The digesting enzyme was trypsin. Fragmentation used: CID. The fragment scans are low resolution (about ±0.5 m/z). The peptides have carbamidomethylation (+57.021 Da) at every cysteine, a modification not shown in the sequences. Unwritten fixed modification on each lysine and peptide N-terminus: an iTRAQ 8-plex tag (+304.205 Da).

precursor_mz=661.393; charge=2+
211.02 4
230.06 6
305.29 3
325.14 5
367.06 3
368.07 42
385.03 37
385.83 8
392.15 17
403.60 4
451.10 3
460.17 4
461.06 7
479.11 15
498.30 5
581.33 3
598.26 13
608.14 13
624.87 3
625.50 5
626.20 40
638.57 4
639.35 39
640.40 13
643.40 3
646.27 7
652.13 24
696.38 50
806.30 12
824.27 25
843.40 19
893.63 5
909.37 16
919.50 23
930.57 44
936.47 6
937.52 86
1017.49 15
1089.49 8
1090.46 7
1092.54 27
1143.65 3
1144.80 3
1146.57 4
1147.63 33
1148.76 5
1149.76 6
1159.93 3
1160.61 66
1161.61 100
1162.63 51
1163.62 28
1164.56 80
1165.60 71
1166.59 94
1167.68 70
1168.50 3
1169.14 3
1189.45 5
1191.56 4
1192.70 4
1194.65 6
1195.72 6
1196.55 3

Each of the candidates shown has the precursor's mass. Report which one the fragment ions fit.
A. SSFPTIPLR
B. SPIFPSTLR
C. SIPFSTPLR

Best fit: A
Ion types: b and y; matched: 11 for A, 3 for B and 5 for C.

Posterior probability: 0.99
What each peak is:
937.52 → b6
696.38 → y6
930.57 → y8
626.20 → b3
385.03 → y3
1147.63 → b8
824.27 → b5
652.13 → p-H2O++
919.50 → b6-H2O
843.40 → y7
392.15 → b1
909.37 → a6
479.11 → b2
598.26 → a3
608.14 → b3-H2O
806.30 → b5-H2O
461.06 → b2-H2O
1148.76 → b8 isotope
498.30 → y4
581.33 → y5-H2O
367.06 → y3-H2O
451.10 → a2